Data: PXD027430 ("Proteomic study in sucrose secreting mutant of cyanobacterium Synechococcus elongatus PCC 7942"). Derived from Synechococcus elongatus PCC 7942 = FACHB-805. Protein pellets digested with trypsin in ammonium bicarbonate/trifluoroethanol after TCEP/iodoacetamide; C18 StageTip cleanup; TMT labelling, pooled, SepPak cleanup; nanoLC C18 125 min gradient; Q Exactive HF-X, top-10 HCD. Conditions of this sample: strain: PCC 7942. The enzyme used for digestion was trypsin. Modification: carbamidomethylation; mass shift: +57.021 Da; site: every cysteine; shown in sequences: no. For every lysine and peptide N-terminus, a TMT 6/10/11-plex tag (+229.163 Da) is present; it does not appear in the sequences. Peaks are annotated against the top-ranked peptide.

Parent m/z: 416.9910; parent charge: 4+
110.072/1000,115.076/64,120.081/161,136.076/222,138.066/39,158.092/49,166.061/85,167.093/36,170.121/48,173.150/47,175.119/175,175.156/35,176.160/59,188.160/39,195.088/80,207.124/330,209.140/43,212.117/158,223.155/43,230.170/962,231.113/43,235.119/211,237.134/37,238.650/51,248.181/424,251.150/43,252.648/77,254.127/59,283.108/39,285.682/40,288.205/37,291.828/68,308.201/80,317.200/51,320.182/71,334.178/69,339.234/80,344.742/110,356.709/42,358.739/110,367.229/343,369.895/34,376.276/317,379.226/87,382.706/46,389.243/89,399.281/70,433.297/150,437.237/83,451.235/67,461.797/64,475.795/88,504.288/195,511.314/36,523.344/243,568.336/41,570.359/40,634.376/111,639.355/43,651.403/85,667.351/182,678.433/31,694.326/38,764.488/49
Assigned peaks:
ion	m/z
immonium H	110.072
intact tag	230.170
b1	367.229
internal PH-CO	207.124
y1	376.276
y2	523.344
immonium Y	136.076
internal PH	235.119
b2	504.288
b3	667.351
immonium F	120.081
y3-NH3	634.376
y3	651.403
a1	339.234
b2^2	252.648
b3^2	334.178
b5^2	451.235
y4	764.488
b4^2	382.706
internal HL-CO	223.155
internal HL	251.150
a3	639.355
Best match: HHYPHLQFK
Chance of being right: 99%
Share of listed intensity explained: 61% | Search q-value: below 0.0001 | Order taken from the database: none